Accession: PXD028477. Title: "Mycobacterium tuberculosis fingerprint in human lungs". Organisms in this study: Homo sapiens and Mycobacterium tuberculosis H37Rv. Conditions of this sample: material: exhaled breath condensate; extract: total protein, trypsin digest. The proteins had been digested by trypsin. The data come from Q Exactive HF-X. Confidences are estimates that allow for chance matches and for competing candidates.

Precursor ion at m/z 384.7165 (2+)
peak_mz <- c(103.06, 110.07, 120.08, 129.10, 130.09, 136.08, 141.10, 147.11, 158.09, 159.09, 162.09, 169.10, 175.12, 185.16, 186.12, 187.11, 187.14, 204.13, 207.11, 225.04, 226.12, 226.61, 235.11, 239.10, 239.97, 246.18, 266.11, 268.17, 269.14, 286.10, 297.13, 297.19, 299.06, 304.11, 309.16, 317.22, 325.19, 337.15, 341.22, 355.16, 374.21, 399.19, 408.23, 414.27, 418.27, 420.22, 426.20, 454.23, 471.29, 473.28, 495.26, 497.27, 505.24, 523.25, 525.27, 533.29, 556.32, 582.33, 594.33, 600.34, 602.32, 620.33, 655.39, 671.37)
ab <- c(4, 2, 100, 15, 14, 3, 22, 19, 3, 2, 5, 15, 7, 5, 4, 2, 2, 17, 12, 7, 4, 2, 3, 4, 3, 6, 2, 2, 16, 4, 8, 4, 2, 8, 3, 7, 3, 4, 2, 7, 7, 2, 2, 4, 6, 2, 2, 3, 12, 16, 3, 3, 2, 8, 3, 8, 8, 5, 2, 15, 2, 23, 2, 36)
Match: PAEGPAVK - high
Modified residues: none; Formula: C34H57N9O11; Monoisotopic mass: 767.4178 Da; Mass error: +0.9 ppm; Protein match: DNA-binding protein HupB (hupB, P9WMK7); Termini: one end was not made by the enzyme
Interpreted peaks: 129.10 -> y_1-H2O, 130.09 -> y_1-NH3, 141.10 -> a_2, 147.11 -> y_1, 169.10 -> b_2, 226.12 -> internal-GPA, 246.18 -> y_2, 268.17 -> internal-PAV, 317.22 -> y_3, 325.19 -> internal-GPAV, 337.15 -> b_4-H2O, 355.16 -> b_4, 414.27 -> y_4, 471.29 -> y_5, 495.26 -> a_6, 505.24 -> b_6-H2O, 523.25 -> b_6, 582.33 -> y_6-H2O, 600.34 -> y_6, 671.37 -> y_7